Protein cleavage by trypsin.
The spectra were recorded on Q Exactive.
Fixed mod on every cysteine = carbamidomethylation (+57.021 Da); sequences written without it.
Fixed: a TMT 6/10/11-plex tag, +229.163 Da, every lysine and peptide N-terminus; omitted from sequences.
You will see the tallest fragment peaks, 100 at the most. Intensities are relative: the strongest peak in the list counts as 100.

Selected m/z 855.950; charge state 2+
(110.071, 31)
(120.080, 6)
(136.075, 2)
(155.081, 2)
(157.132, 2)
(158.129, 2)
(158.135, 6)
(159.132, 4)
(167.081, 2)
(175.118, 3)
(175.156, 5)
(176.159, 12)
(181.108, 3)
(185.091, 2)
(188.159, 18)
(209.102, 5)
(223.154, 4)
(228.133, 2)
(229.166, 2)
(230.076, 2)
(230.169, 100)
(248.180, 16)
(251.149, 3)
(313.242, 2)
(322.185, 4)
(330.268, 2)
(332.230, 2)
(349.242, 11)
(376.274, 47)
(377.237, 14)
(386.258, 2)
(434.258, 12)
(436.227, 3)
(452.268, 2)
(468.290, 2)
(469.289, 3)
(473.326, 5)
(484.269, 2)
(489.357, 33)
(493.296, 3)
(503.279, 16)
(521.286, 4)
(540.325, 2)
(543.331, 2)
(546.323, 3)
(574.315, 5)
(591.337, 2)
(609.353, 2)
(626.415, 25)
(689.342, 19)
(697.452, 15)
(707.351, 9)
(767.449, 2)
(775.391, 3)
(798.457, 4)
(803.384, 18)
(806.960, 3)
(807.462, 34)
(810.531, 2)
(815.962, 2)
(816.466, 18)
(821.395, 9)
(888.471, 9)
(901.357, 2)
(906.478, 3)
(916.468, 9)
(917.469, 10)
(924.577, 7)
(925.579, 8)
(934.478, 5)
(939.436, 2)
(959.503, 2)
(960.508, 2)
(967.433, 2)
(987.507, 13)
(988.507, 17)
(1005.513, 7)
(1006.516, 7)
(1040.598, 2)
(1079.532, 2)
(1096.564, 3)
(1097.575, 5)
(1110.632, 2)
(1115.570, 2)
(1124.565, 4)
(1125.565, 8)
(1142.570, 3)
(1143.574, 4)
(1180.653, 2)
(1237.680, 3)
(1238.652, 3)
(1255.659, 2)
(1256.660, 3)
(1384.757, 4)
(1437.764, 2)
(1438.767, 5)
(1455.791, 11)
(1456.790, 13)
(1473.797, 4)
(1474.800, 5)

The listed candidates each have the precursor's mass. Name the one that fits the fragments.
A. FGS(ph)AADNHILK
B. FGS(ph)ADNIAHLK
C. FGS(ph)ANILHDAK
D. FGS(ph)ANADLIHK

Candidate B. Totals of matched b and y ions: 5 for A, 10 for B, 5 for C and 6 for D.

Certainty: almost certain
Interpreted peaks:
- H immonium, 110.071
- F immonium, 120.080
- whole tag, 230.169
- int. IAH, 322.185
- a1, 349.242
- y1, 376.274
- b1, 377.237
- b2, 434.258
- int. NIAH, 436.227
- y2, 489.357
- b3-H3PO4, 503.279
- b4-H3PO4, 574.315
- y3, 626.415
- b5-H3PO4, 689.342
- y4, 697.452
- b6-H3PO4, 803.384
- parent-H3PO4 2+, 806.960
- y5, 810.531
- b6, 901.357
- b7-H3PO4, 916.468
- b7-H3PO4 13C, 917.469
- y6, 924.577
- y6 13C, 925.579
- b8-H3PO4, 987.507
- y8, 1110.632
- b9-H3PO4, 1124.565